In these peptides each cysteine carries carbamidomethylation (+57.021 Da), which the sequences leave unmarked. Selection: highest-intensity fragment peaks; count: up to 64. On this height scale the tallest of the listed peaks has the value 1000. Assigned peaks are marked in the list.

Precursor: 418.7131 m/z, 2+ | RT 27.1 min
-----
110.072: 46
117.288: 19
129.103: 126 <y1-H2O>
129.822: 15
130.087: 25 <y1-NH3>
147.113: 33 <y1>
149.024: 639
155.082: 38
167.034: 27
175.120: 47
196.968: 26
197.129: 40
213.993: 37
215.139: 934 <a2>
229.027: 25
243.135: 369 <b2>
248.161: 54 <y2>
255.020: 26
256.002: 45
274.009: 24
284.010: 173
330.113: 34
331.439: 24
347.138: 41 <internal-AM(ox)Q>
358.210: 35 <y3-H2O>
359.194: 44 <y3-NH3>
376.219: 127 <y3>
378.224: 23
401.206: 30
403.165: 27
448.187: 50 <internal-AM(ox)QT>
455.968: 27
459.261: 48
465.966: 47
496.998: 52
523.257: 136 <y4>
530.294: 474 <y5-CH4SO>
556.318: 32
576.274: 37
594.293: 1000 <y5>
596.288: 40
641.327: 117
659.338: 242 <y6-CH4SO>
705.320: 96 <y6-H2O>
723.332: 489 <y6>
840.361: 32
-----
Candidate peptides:
1. LEAM(ox)QTK (99%)
Modifications: oxidation on M4
Precursor mass error: +0.8 ppm
Intensity explained: 70%
Bonds covered: 6 of 6
Source protein: Probable ATP-dependent RNA helicase DDX41 (DDX41, Q9UJV9)
Protein's organism: Homo sapiens
Measured neutral mass: 835.412 Da

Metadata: The biological material was derived from Homo sapiens. Proteins were proteolysed with trypsin. Precursor fragmentation: HCD.